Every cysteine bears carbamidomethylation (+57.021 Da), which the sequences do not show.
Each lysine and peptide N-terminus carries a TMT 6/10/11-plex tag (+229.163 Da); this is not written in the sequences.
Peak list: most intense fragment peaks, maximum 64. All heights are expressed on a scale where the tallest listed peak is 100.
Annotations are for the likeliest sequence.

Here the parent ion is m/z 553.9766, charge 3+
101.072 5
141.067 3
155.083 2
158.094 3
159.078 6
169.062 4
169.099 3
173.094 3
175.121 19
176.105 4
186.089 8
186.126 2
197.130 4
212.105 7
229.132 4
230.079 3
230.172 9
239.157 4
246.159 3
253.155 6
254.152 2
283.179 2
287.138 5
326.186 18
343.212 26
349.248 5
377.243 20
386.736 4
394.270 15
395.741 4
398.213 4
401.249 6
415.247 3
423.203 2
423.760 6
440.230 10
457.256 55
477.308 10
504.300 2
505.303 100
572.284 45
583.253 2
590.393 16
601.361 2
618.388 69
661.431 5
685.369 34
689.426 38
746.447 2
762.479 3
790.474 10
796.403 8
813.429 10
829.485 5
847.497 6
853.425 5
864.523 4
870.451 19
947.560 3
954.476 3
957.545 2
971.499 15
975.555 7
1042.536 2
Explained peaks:
* 101.072 = Imm-Q
* 141.067 = internal-TG-18
* 155.083 = internal-AT-18
* 158.094 = y1-17
* 159.078 = internal-TG
* 169.099 = internal-PA
* 173.094 = internal-AT
* 175.121 = y1
* 186.089 = internal-GQ
* 212.105 = internal-NP
* 229.132 = y4^2
* 230.079 = internal-DN
* 230.172 = cleaved tag
* 246.159 = y2
* 287.138 = internal-TGQ
* 326.186 = y3-17
* 343.212 = y3
* 349.248 = a1
* 377.243 = b1
* 398.213 = y7-18^2
* 440.230 = y4-17
* 457.256 = y4
* 477.308 = a2
* 505.303 = b2
* 572.284 = y5
* 590.393 = a3
* 601.361 = b3-17
* 618.388 = b3
* 661.431 = a4
* 685.369 = y6
* 689.426 = b4
* 762.479 = a5
* 790.474 = b5
* 796.403 = y7-17
* 813.429 = y7
* 829.485 = b6-18
* 847.497 = b6
* 853.425 = y8-17
* 870.451 = y8
* 947.560 = a7
* 954.476 = y9-17
* 957.545 = b7-18
* 971.499 = y9
* 975.555 = b7
* 1042.536 = y10
Peptide matches:
  FQLATGQLDNPAR (0.99)
Precursor mass error: +8.2 ppm | Protein: Large ribosomal subunit protein uL29 (rpmC, B8G1X4) | Protein's organism: Desulfitobacterium hafniense | Precursor neutral mass: 1658.908 Da | Residues whose order the peaks leave open: none

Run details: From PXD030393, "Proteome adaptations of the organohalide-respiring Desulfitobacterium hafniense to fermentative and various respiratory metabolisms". The sample material stems from Desulfitobacterium hafniense DCB-2. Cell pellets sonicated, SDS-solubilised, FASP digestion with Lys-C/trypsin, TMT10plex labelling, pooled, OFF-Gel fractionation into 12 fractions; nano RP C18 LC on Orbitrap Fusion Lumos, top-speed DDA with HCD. Recorded for this sample: strain: DCB-2; material: cells; extract: OFF-Gel peptide fraction; fraction: 02. The protease here was trypsin. Spectra from Orbitrap Fusion Lumos, fragmentation method HCD.